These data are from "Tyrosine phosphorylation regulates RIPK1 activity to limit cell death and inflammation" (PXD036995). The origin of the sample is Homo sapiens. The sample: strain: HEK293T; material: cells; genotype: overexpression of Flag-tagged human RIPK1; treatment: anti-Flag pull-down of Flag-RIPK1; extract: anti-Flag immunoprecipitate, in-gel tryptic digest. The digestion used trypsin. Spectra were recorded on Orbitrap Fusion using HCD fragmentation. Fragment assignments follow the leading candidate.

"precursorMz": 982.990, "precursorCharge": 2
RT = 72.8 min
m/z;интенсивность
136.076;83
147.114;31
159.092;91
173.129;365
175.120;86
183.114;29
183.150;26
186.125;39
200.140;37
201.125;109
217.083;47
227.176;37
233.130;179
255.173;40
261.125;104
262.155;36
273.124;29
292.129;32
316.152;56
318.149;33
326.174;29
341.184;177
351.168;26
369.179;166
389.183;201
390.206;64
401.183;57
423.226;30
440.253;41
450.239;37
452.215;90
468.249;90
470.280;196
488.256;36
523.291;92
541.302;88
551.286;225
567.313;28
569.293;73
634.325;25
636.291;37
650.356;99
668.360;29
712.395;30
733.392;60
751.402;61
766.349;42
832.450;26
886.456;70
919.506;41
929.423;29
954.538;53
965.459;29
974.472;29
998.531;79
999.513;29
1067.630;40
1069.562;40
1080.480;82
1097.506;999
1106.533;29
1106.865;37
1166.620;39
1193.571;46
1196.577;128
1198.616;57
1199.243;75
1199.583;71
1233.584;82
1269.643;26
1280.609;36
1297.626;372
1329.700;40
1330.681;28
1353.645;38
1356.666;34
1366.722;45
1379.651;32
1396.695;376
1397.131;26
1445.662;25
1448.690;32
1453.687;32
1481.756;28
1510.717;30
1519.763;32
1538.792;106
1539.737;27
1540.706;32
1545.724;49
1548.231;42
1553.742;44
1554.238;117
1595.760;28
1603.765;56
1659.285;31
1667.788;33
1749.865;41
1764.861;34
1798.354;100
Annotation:
mz,ion
175.120,y1 +R
390.206,y3 +SQ
766.349,y6 +FND
929.423,y7 +Y
1097.506,y9 +PA
1196.577,y10 +V
1297.626,y11 +T
1396.695,y12 +V
1764.861,y16
201.125,b2 +TV
569.293,b6
668.360,b7 +V
1080.480,y9-17
1280.609,y11-17
1379.651,y12-17
183.114,b2-18
452.215,b5-18
551.286,b6-18
650.356,b7-18
751.402,b8-18
173.129,a2
541.302,a6
974.472,precursor-17^2+
369.179,int. VTN(-17.03)A
136.076,immonium Y
Best hit: TVTN(-17.03)AVVTVPAYFNDSQR
Confidence: more likely than not
Runners-up: none
Measured neutral mass: 1963.965 Da